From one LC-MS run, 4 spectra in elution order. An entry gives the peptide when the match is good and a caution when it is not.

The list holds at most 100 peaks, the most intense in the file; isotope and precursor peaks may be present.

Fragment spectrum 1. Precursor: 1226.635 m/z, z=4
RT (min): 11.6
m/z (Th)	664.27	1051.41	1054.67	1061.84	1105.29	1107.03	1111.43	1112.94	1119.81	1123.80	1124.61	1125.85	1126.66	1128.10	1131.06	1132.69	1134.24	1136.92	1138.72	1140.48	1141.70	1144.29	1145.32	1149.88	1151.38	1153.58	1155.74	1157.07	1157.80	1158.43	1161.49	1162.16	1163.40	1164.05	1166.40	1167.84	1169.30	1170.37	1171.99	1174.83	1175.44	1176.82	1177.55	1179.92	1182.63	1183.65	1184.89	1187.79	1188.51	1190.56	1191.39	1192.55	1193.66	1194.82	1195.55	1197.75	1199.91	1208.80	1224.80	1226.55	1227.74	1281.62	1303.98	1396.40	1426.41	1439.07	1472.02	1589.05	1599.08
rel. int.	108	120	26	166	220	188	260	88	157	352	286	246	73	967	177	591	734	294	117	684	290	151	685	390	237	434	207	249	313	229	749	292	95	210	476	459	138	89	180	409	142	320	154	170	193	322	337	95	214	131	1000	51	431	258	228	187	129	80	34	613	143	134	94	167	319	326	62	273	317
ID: not identified

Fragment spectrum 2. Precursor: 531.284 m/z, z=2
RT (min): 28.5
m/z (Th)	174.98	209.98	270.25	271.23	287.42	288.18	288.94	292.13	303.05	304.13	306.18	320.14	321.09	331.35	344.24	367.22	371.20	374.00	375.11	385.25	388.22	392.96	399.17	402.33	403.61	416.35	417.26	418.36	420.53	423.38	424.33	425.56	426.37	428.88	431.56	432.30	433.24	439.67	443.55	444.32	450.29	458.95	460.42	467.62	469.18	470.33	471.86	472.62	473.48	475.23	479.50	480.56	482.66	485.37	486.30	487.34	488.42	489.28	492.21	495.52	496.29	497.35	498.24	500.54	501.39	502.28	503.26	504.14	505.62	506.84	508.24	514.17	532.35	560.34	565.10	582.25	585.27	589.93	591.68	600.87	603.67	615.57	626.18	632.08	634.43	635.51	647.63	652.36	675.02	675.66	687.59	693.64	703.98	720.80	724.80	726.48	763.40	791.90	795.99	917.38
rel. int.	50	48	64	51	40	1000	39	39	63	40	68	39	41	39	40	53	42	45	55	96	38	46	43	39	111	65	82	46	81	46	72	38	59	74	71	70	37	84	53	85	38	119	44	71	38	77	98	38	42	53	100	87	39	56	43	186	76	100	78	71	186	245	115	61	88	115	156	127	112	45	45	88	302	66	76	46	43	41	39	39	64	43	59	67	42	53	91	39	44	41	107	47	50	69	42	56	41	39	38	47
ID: not identified

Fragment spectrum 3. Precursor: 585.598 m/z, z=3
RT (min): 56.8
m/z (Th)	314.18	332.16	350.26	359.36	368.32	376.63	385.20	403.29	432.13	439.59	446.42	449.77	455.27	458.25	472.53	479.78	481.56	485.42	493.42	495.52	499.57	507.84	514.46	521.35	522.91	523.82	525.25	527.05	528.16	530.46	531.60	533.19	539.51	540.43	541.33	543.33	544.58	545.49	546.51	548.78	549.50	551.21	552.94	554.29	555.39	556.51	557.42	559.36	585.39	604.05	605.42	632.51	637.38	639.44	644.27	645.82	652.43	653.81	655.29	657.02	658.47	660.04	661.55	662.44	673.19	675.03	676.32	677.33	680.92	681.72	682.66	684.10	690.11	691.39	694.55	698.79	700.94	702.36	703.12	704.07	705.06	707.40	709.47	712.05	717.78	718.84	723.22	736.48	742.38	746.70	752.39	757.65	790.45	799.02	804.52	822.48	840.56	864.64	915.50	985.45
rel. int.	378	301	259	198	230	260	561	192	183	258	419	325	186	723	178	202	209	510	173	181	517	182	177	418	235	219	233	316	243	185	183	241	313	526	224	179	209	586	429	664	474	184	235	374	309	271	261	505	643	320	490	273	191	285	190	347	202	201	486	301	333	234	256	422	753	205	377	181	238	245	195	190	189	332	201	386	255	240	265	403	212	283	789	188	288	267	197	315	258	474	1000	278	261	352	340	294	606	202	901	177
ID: ASSSVNYMYWYQQK - 99%
Chemical formula: C80H111N19O24S | Calculated monoisotopic mass: 1753.7770 Da | Protein's organism: Mus musculus
Explained peaks: 403.29 (y3), 752.39 (y5), 915.50 (y6), 605.42 (y8++), 662.44 (y9++), 712.05 (y10++), 799.02 (y12++), 709.47 (b7), 840.56 (b8)

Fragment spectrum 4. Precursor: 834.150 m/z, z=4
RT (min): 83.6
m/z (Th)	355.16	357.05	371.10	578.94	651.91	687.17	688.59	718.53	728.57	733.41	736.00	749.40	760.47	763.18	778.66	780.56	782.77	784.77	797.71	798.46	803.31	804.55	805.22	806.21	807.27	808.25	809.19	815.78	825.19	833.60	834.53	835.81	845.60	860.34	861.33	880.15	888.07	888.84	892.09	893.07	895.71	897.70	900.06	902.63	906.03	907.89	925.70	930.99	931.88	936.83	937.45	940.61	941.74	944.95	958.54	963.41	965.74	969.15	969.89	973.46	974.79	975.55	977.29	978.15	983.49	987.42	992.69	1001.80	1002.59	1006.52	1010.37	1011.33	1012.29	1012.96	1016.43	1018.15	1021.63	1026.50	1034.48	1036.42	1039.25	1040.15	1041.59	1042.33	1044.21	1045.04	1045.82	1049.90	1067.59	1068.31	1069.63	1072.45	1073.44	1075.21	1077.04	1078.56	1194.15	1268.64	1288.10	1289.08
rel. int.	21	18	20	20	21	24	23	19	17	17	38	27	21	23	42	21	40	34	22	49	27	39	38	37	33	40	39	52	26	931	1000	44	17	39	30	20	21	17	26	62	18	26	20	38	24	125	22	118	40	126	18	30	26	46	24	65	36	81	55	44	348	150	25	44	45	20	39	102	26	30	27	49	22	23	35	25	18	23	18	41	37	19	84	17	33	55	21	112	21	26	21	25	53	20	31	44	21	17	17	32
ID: unidentified

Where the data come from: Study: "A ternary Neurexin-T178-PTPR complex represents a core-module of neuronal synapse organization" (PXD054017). Species in the dataset: Mus musculus and Rattus norvegicus. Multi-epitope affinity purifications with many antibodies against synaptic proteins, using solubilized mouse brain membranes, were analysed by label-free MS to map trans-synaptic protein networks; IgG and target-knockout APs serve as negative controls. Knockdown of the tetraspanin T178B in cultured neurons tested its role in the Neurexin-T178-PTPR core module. Recorded for this sample: material: brain membrane fraction; treatment: control IgG affinity purification; method: Orbitrap Elite, CID top10. Proteolytic enzyme: trypsin. The data were collected using CID fragmentation. Fragment masses are of low resolution, good to about 0.5 m/z.